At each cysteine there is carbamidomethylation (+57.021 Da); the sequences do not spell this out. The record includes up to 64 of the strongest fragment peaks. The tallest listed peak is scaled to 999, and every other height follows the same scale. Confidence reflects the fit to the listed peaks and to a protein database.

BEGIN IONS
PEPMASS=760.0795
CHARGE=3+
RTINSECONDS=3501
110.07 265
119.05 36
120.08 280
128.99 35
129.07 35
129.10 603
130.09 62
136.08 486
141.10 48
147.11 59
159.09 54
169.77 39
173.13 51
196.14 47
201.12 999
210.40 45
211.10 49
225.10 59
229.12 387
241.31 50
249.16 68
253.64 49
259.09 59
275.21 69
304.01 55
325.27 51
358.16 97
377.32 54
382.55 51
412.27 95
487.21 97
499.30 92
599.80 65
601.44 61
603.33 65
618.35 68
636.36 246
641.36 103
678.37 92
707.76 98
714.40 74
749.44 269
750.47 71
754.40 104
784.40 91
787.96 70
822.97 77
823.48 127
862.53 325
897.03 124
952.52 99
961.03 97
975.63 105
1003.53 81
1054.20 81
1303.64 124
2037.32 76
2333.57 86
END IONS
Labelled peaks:
147.11: y1 +K
275.21: y2 +K
412.27: y3 +H
499.30: y4 +S
636.36: y5 +H
749.44: y6 +L
862.53: y7 +L
975.63: y8 +I
822.97: y15^2+
961.03: y17^2+ +EF
229.12: b2 +DI
358.16: b3 +E
487.21: b4 +E
1303.64: b12
129.10: y1-H2O
130.09: y1-NH3
618.35: y5-H2O
714.40: y13-H2O^2+
952.52: y17-NH3^2+
201.12: a2
754.40: prec-NH3^3+
129.07: int GA
225.10: int HS
259.09: int EE
110.07: immonium H
120.08: immonium F
Candidate: DIEEFAKDVGAQILLHSHKK - 99%
Calculated mass: 2277.2117 Da | Source protein: Cytosolic non-specific dipeptidase (CNDP2, Q96KP4) | Location: 283-302 | Organism: Homo sapiens | Precursor neutral mass: 2277.217 Da | Stretches of unproven order: D1-I2, A6-Q12

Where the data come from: The sample comes from Homo sapiens. For these spectra the fragmentation method was HCD.